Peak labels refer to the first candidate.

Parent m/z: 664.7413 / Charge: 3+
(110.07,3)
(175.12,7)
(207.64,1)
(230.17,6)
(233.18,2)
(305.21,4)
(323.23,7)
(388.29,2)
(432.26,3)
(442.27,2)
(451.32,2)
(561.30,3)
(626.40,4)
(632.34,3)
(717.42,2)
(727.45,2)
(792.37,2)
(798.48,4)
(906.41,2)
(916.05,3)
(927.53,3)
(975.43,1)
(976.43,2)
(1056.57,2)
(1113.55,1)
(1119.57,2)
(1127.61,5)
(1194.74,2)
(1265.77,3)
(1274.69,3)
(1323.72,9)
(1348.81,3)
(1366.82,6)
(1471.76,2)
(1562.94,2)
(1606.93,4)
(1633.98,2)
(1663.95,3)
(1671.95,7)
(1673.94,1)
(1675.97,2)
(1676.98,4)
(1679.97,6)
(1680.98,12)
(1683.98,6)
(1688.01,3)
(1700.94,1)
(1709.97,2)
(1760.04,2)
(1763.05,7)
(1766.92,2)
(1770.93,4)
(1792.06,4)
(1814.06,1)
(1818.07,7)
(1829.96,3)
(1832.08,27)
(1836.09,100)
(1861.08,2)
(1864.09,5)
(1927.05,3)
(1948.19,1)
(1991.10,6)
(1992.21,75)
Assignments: 175.12 -> y1 +R, 626.40 -> y6, 727.45 -> y7 +T, 798.48 -> y8 +A, 927.53 -> y9 +E, 1056.57 -> y10 +E, 1127.61 -> y11 +A, 1194.74 -> b5, 1265.77 -> b6 +A, 1366.82 -> b7 +T, 1562.94 -> b9 +PV, 1633.98 -> b10 +A, 1348.81 -> b7-H2O, 1992.21 -> precursor, 305.21 -> intact tag
Best match: K(+304.21)K(+304.21)AEEATPVAALR
Confidence: 0.80
Other possibilities: (+304.21)-KK(+304.21)AEEATPVAALR (0.10)
Observed mass: 1991.202 Da

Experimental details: Taxonomy: Rattus norvegicus. The sample: material: hippocampus; time: young adult (8 weeks old at start); tmt mix: ethanol gavage and water gavage rats; fraction: 3. Peptides were generated by digestion with trypsin. The measurements were made on Q Exactive HF.